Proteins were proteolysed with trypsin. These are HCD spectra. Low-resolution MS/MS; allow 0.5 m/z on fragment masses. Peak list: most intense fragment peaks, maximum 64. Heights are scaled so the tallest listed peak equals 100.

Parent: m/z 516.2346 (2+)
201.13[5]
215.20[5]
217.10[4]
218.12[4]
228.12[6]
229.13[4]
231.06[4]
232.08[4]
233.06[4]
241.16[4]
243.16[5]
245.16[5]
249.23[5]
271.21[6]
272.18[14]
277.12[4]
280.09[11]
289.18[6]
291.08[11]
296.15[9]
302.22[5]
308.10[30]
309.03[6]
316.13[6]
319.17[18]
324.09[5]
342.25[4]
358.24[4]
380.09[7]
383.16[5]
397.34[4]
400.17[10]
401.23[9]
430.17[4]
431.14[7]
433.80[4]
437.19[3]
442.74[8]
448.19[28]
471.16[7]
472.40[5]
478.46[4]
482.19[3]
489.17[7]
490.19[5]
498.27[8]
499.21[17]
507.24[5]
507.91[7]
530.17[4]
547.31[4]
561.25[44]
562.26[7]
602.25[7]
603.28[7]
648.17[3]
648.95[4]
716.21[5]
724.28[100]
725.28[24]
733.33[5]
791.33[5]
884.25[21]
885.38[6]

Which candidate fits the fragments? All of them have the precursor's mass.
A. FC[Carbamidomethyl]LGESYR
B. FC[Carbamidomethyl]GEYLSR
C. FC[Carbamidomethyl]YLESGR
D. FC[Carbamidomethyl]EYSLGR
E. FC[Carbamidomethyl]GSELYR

Answer: C
Matches among the b and y ions: 5 for A, 4 for B, 9 for C, 7 for D and 5 for E.

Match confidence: near certain
Peak identities:
ion	m/z
y2 +GR	232.08
y3 +S	319.17
y4 +E	448.19
y5 +L	561.25
y6 +Y	724.28
y7 +C[Carbamidomethyl]	884.25
y7²⁺	442.74
b2 +FC[Carbamidomethyl]	308.10
b3 +Y	471.16
y4-H2O	430.17
y4-NH3	431.14
y5-H2O²⁺	272.18
b2-NH3	291.08
a2	280.09
y5 13C	562.26
y6 13C	725.28
y7 13C	885.38